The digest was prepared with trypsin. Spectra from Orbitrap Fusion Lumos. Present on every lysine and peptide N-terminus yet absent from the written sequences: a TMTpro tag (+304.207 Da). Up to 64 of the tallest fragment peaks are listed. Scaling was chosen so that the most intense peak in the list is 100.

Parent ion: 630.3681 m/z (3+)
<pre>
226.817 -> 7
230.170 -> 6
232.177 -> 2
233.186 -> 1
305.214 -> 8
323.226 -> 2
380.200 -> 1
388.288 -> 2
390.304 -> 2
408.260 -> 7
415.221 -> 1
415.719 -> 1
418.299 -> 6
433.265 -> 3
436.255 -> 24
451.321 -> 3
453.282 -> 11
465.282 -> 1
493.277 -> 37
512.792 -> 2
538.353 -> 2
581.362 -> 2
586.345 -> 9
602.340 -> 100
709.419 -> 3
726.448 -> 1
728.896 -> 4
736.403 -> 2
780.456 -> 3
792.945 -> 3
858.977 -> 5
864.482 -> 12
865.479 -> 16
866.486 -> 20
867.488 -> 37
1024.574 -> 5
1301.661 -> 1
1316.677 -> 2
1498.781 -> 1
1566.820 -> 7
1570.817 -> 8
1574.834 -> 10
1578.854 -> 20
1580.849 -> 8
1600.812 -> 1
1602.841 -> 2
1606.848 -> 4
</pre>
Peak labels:
  451.321 y1 +K
  538.353 y2 +S
  780.456 y5 +GGQ
  1024.574 y7 +PF
  512.792 y7²⁺
  736.403 y10²⁺ +YQR
  418.299 b1 +I
  581.362 b2 +Y
  709.419 b3 +Q
  433.265 b4²⁺ +R
  390.304 a1
  305.214 cleaved tag
Best hit: IYQRPFGGQSK - 90%
Molecular formula: C74[13C]14H139N19[15N]4O22
Theoretical neutral mass: 1888.0816 Da
Bonds covered: 7 of 10
Observed mass: 1888.082 Da
Residues whose order the peaks leave open: P5-F6, G7-Q9